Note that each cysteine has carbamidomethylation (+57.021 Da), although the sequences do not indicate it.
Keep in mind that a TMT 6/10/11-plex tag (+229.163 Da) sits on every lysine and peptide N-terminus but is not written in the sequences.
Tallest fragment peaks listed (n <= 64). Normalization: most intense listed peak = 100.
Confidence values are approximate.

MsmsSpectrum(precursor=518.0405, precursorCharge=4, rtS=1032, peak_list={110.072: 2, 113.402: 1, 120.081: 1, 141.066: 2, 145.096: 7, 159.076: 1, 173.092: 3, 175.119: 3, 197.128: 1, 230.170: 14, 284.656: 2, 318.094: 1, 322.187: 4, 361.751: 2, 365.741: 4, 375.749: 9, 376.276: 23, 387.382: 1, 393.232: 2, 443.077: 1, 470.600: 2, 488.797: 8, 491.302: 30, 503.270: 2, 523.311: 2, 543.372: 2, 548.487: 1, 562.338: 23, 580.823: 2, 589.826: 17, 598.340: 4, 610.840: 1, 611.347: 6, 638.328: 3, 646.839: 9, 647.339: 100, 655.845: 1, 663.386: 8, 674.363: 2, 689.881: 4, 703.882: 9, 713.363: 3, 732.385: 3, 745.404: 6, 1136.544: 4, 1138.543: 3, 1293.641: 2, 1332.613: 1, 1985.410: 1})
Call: YKPESDDLTADK - 99%
Elemental formula: C83[13C]12H152N17[15N]3O30
Theoretical neutral mass: 2068.1297 Da
Error: +1.5 ppm
Share of listed intensity explained: 77%
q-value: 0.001
Fragment annotation: int(TA-CO) 145.096; int(TA) 173.092; whole tag 230.170; int(SDD) 318.094; b2++ 375.749; y1+ 376.276; b1+ 393.232; b4++ 488.797; y2+ 491.302; b5-H2O++ 523.311; y3+ 562.338; b6-H2O++ 580.823; b6++ 589.826; b7-H2O++ 638.328; b7++ 647.339; y4+ 663.386; b8++ 703.882; b9-H2O++ 745.404

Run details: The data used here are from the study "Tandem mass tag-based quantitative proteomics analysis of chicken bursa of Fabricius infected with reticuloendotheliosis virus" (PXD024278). organism=Gallus gallus. Digestion was done with trypsin. Note that the data were acquired on Q Exactive Plus with HCD fragmentation.